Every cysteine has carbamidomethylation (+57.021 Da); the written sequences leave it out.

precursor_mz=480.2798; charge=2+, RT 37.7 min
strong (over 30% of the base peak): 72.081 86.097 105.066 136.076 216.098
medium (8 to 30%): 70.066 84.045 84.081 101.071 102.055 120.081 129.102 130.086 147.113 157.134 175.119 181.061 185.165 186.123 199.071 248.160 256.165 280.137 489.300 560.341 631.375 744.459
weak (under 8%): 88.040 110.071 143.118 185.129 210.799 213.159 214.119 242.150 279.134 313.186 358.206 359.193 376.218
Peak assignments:
84.045,immonium Q-NH3
84.081,immonium K-NH3
86.097,immonium L/I
101.071,immonium Q
129.102,y1-H2O
130.086,y1-NH3
147.113,y1
157.134,int. LA-CO
185.129,int. LA
199.071,b2-NH3
216.098,b2
242.150,int. QL
248.160,y2
256.165,int. LAA
313.186,int. QLA
358.206,y3-H2O
359.193,y3-NH3
376.218,y3
489.300,y4
560.341,y5
631.375,y6
744.459,y7
Rank 1: SQLAALQTK
Match probability: 99%
Modifications: none
Calculated monoisotopic mass: 958.5447 Da
Backbone bonds with an ion: 7 of 8
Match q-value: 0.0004
Measured neutral mass: 958.545 Da
Residues whose order the peaks leave open: S1-Q2

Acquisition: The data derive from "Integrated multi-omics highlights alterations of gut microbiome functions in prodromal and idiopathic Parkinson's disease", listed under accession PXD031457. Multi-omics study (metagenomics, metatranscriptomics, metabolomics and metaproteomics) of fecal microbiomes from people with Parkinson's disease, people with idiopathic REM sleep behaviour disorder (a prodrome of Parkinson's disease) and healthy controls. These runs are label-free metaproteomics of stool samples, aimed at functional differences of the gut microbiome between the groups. Proteolytic enzyme: trypsin. These spectra were measured on Q Exactive HF.